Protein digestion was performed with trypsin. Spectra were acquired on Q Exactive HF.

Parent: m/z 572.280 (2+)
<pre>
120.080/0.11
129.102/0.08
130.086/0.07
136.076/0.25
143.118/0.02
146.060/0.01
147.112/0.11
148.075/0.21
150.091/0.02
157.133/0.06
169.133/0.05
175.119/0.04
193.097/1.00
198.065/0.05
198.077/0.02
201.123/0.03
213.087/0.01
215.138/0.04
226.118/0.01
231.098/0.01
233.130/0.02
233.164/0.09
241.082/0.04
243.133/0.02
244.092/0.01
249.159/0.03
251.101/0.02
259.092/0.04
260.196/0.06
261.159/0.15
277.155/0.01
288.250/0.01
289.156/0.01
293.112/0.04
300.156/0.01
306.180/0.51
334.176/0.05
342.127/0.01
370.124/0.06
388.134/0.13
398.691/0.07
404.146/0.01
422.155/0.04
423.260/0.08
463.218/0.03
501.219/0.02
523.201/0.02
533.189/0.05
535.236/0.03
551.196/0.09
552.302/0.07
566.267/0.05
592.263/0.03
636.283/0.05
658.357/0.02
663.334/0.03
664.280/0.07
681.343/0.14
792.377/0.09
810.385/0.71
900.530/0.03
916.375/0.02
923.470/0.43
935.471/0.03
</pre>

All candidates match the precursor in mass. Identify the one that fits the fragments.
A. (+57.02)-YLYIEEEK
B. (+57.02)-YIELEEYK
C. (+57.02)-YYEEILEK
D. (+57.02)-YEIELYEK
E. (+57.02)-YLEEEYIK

(+57.02)-YLEEEYIK, choice E.

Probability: 85%
Peak assignments: y1 147.112; y2 260.196; y3 423.260; y4 552.302; y5 681.343; y6 810.385; y7 923.470; b2 334.176; b3 463.218; b4 592.263; y1-H2O 129.102; y1-NH3 130.086; y5-H2O 663.334; y6-H2O 792.377; a1 193.097; a2 306.180; int LE-CO 215.138; int EE-CO 231.098; int EE-H2O 241.082; int LE 243.133; int YI-CO 249.159; int EE 259.092; int YI 277.155; int EY 293.112; int EEE-H2O 370.124; int EEE 388.134; int EEY-H2O 404.146; int EEY 422.155; int LEEE 501.219; int EEYI 535.236; int EEEY 551.196; imm. Y 136.076